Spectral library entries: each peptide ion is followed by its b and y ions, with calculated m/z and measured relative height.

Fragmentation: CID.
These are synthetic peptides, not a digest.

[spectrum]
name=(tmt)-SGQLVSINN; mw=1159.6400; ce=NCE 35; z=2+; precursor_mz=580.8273
# Product m/z;RelativeIntensity;assignment
247.104;30.0;y2
317.202;3.0;b1
360.188;7.0;y3
447.220;68.0;y4
502.282;5.0;b3
546.288;8.0;y5
615.366;8.0;b4
659.372;3.0;y6
714.435;100.0;b5
787.431;1.0;y7
801.467;21.0;b6
844.452;1.0;y8
914.551;61.0;b7
1028.594;7.0;b8

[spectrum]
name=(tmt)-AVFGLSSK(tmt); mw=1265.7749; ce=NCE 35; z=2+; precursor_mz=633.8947
# Product m/z;RelativeIntensity;assignment
301.207;54.0;b1
376.276;14.0;y1
400.276;61.0;b2
463.308;23.0;y2
547.344;45.0;b3
550.340;51.0;y3
604.366;29.0;b4
663.424;17.0;y4
717.450;31.0;b5
720.445;75.0;y5
804.482;18.0;b6
867.514;100.0;y6
891.514;5.0;b7
966.582;48.0;y7

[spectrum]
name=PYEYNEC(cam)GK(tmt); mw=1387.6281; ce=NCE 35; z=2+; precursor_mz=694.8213
# Product m/z;RelativeIntensity;assignment
261.123;20.0;b2
376.276;26.0;y1
390.166;35.0;b3
418.710;1.0;y5(2+)
433.297;61.0;y2
500.242;6.0;y6(2+)
553.229;22.0;b4
564.763;5.0;y7(2+)
593.328;100.0;y3
646.295;16.0;y8(2+)
667.272;30.0;b5
722.370;38.0;y4
796.315;12.0;b6
836.413;39.0;y5
956.345;7.0;b7
999.477;28.0;y6
1013.367;3.0;b8
1128.519;12.0;y7

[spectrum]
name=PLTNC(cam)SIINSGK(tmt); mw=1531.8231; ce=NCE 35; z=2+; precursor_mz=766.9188
# Product m/z;RelativeIntensity;assignment
312.192;5.0;b3
376.276;13.0;y1
426.235;8.0;b4
433.297;29.0;y2
520.329;39.0;y3
554.305;2.0;y8(2+)
586.265;10.0;b5
611.327;1.0;y9(2+)
634.372;90.0;y4
661.850;8.0;y10(2+)
673.297;7.0;b6
718.392;3.0;y11(2+)
747.456;100.0;y5
786.381;11.0;b7
860.540;35.0;y6
899.466;18.0;b8
947.572;39.0;y7
1013.508;7.0;b9
1100.541;5.0;b10
1107.603;17.0;y8
1157.562;3.0;b11
1221.646;13.0;y9
1322.694;9.0;y10

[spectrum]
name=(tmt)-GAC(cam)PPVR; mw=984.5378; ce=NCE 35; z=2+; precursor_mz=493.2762
# Product m/z;RelativeIntensity;assignment
175.119;26.0;y1
274.187;2.0;y2
287.192;9.0;b1
358.229;17.0;b2
371.240;5.0;y3
468.293;24.0;y4
518.259;100.0;b3
615.312;12.0;b4
628.324;11.0;y5
699.361;7.0;y6
712.365;2.0;b5
811.433;44.0;b6

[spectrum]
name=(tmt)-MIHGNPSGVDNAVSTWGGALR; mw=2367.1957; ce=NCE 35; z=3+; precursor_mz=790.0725
# Product m/z;RelativeIntensity;assignment
288.203;4.0;y2
306.180;1.0;b3(2+)
330.185;2.0;y6(2+)
334.691;1.0;b4(2+)
359.240;3.0;y3
361.211;2.0;b1
391.713;16.0;b5(2+)
416.262;4.0;y4
424.225;1.0;y8(2+)
440.239;1.0;b6(2+)
473.283;32.0;y5
474.295;15.0;b2
483.755;7.0;b7(2+)
509.277;1.0;y10(2+)
512.266;15.0;b8(2+)
561.800;20.0;b9(2+)
566.299;1.0;y11(2+)
611.354;12.0;b3
619.313;45.0;b10(2+)
623.812;2.0;y12(2+)
659.362;28.0;y6
668.375;11.0;b4
673.347;6.0;y13(2+)
676.335;21.0;b11(2+)
701.857;5.0;y14(2+)
711.854;92.0;b12(2+)
760.410;34.0;y7
761.388;100.0;b13(2+)
782.418;34.0;b5
804.904;8.0;b14(2+)
847.442;61.0;y8
850.921;3.0;y17(2+)
855.428;10.0;b15(2+)
879.471;4.0;b6
946.510;38.0;y9
947.961;25.0;y19(2+)
948.467;19.0;b16(2+)
966.503;1.0;b7
976.978;3.0;b17(2+)
1004.503;1.0;y20(2+)
1005.489;5.0;b18(2+)
1017.548;11.0;y10
1023.524;2.0;b8
1041.007;6.0;b19(2+)
1097.549;14.0;b20(2+)
1122.593;3.0;b9
1131.591;13.0;y11
1237.620;5.0;b10
1246.617;16.0;y12
1345.686;2.0;y13
1351.663;3.0;b11
1402.707;3.0;y14
1422.700;9.0;b12
1586.792;2.0;y16

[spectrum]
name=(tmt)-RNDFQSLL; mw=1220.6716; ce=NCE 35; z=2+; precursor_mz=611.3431
# Product m/z;RelativeIntensity;assignment
245.186;3.0;y2
332.218;2.0;y3
381.708;6.0;b4(2+)
386.271;8.0;b1
445.738;39.0;b5(2+)
460.277;4.0;y4
489.254;100.0;b6(2+)
500.314;6.0;b2
545.796;80.0;b7(2+)
615.341;15.0;b3
762.410;6.0;b4
836.415;2.0;y7
890.468;12.0;b5
977.500;9.0;b6
1090.584;3.0;b7